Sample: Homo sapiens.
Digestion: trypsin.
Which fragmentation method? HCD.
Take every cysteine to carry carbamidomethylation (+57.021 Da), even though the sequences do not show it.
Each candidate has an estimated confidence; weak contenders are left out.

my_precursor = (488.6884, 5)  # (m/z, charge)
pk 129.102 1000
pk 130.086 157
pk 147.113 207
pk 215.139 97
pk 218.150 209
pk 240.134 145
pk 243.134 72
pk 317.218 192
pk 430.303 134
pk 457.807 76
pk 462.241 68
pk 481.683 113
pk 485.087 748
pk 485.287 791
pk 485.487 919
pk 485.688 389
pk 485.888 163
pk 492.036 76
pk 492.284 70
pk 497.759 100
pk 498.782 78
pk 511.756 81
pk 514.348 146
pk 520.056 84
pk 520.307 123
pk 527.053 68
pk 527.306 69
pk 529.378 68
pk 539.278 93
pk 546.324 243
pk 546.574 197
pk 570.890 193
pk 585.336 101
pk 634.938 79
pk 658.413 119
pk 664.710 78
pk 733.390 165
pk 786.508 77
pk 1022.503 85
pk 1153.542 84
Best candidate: EKATGRYYAMKILKKEVIVAK
Probability: 0.99
Molecular formula: C112H191N29O29S | Mass error: -1.1 ppm | Intensity explained: 75% | Protein match: RAC-alpha serine/threonine-protein kinase (AKT1, P31749) | Location: 169-189 | Species: Homo sapiens | Observed mass: 2438.406 Da | Order taken from the database: E1-M10, E16-V17
What each peak is: 129.102 [y1-H2O+]; 130.086 [y1-NH3+]; 147.113 [y1+]; 218.150 [y2+]; 240.134 [b2-H2O+]; 317.218 [y3+]; 430.303 [y4+]; 457.807 [y8++]; 485.087 [p-H2O^5]; 485.287 [p-NH3^5]; 485.487 [p-NH3^5 iso1]; 485.688 [p-NH3^5 iso2]; 485.888 [p-NH3^5 iso3]; 511.756 [b9-H2O++]; 514.348 [y9++]; 570.890 [y10++]; 634.938 [y11++]; 658.413 [y6+]; 786.508 [y7+]; 1022.503 [b9-H2O+]; 1153.542 [b10-H2O+]